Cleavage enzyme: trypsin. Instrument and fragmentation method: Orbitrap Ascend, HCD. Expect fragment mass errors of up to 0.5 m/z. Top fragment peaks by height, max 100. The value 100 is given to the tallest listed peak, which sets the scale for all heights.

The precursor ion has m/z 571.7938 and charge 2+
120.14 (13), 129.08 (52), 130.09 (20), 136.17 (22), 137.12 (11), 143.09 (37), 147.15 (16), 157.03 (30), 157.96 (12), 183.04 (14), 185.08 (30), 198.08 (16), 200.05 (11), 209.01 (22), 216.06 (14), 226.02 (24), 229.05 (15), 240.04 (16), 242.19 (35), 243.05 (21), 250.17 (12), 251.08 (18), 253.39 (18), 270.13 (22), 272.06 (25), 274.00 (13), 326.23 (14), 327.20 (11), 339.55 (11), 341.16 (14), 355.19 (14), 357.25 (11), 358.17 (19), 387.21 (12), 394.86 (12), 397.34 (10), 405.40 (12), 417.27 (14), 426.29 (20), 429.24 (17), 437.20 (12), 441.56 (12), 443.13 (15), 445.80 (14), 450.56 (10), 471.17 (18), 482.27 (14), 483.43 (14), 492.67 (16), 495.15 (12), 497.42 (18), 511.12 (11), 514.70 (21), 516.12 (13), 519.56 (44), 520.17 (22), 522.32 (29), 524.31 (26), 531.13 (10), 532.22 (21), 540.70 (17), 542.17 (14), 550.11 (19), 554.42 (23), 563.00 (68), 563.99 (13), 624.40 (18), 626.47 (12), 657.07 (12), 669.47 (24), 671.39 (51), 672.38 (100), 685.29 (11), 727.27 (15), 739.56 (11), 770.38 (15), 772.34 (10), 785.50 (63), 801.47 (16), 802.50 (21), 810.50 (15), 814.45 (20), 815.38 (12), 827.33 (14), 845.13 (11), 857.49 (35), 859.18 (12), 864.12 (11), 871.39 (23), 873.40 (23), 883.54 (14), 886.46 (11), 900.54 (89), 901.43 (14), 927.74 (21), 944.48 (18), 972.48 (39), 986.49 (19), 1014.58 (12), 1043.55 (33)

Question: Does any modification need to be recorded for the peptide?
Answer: Yes, it bears a heavy SILAC label on R10.

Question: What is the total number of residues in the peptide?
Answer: A total of 10 residues.

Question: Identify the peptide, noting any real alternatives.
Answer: VGESVFHTTR(+10) 99%

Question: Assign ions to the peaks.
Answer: 120.14 imm F | 129.08 a2 | 185.08 y1 | 355.19 b4-H2O | 387.21 y3 | 522.32 y9++ | 524.31 y4 | 563.00 precursor-H2O++ | 671.39 y5 | 770.38 y6 | 857.49 y7 | 986.49 y8 | 1043.55 y9